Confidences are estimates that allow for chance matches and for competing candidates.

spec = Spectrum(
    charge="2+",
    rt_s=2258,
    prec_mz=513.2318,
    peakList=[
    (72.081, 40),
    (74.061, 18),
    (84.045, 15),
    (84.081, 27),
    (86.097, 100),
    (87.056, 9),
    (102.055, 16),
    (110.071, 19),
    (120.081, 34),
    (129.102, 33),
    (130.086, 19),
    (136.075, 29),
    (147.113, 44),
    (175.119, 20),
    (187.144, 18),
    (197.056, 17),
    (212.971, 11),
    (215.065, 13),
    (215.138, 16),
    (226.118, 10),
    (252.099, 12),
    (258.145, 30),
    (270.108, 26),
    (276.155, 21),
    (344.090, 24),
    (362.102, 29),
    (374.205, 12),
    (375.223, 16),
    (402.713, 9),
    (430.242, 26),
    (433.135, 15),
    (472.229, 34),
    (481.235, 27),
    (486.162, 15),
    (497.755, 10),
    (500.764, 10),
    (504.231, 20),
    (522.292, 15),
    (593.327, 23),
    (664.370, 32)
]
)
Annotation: 147.113: y1 +K, 276.155: y2 +E, 375.223: y3 +V, 522.292: y4 +F, 593.327: y5 +A, 664.370: y6 +A, 215.065: b2 +(fo)-EG, 362.102: b3 +M(ox), 433.135: b4 +A, 129.102: y1-H2O, 130.086: y1-NH3, 258.145: y2-H2O, 197.056: b2-H2O, 344.090: b3-H2O, 486.162: b5-H2O, 481.235: precursor-CH4SO++, 504.231: precursor-H2O++, 72.081: imm. V, 84.045: imm. E-H2O, 84.081: imm. K-NH3, 102.055: imm. E, 120.081: imm. F
Hits:
- (fo)-EGM(ox)AAFVEK [fairly confident, 85%]
Share of listed intensity explained: 58%
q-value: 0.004
Protein match: Enoyl-CoA hydratase, mitochondrial (ECHS1, Q58DM8)
Species: Bos taurus
Measured neutral mass: 1024.449 Da
Order taken from the database: E1-G2

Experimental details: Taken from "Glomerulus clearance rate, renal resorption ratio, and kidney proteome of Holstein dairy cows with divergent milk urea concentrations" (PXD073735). Species sampled: Bos taurus. Protease: trypsin. For these measurements the instrument was Q Exactive HF.